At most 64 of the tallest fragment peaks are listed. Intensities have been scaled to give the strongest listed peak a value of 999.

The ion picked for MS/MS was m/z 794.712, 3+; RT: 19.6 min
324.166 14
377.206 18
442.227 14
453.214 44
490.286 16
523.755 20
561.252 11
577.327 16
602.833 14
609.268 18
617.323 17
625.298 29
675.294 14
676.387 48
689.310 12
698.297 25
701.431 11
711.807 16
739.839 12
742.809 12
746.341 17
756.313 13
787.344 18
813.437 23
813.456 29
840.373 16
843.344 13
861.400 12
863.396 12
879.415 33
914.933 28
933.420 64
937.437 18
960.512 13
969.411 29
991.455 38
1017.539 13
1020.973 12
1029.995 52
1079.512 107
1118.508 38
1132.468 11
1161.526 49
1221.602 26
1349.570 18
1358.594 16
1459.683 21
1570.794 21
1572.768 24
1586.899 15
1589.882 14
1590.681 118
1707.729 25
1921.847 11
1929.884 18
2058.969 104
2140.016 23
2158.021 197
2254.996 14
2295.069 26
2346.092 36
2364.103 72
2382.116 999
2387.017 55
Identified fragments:
m/z 377.21: y3 +TEK
m/z 490.29: y4 +I
m/z 577.33: y5 +S
m/z 676.39: y6 +V
m/z 813.44: y7 +H
m/z 960.51: y8 +F
m/z 1221.60: y10 +TC[Carbamidomethyl]
m/z 879.42: y15^2
m/z 914.93: y16^2 +A
m/z 1929.88: y17 +T
m/z 2058.97: y18 +E
m/z 1030.00: y18^2
m/z 2158.02: y19 +V
m/z 1079.51: y19^2
m/z 2295.07: y20 +H
m/z 324.17: b3 +SHV
m/z 453.21: b4 +E
m/z 625.30: b6 +TA
m/z 933.42: b9 +GHN
m/z 523.76: b10^2 +I
m/z 1161.53: b11 +D
m/z 711.81: b13^2 +TC[Carbamidomethyl]
m/z 1118.51: b20^2
m/z 1020.97: y18-H2O^2
m/z 2140.02: y19-H2O
m/z 2382.12: prec
Matches:
- SHVETAGHNIDTC[Carbamidomethyl]FHVSITEK [near certain, 99%]
Organism: Mus musculus

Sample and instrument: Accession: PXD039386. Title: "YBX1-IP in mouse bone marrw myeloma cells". Sample from Mus musculus. Sample conditions: material: bone marrow myeloma cells; treatment: immunoprecipitation with anti-YBX1 antibody; extract: YBX1 immunoprecipitate, in-gel trypsin digest. The proteins were cleaved with trypsin. MS2 spectra: CID, acquired on Q Exactive HF.